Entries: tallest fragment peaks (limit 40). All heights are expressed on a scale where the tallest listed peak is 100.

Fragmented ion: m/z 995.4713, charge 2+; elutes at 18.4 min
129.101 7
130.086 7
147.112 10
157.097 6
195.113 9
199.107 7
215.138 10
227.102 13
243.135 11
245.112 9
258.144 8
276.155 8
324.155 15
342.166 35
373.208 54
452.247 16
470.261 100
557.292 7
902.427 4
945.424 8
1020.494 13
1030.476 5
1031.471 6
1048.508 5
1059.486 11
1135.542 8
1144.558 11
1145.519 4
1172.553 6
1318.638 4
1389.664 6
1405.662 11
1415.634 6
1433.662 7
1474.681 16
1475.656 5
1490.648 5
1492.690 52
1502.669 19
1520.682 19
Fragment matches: y_1-H2O (129.101), y_1-NH3 (130.086), y_1 (147.112), int PP (195.113), int PE-CO (199.107), a_2 (215.138), int PE (227.102), b_2 (243.135), y_2-H2O (258.144), y_2 (276.155), int PPE (324.155), y_3 (373.208), y_4-H2O (452.247), y_4 (470.261), y_5 (557.292), b_8 (945.424), a_10 (1144.558), b_10 (1172.553), a_13 (1405.662), b_13-H2O (1415.634), b_13 (1433.662), a_14 (1492.690), b_14-H2O (1502.669), b_14 (1520.682)
Best match: IEDDQSTRNISSSSPPEK
Reliability: confident, 99%
Formula: C80H132N24O35
Calculated monoisotopic mass: 1988.9287 Da
Precursor error: -0.3 ppm
Backbone bonds with an ion: 8 of 17
Neutral mass: 1988.928 Da
Order not shown by the fragments: I1-E2, D3-R8, N9-I10

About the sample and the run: The sample: run type: standard. The method of fragmentation was HCD. Material: synthetic peptides.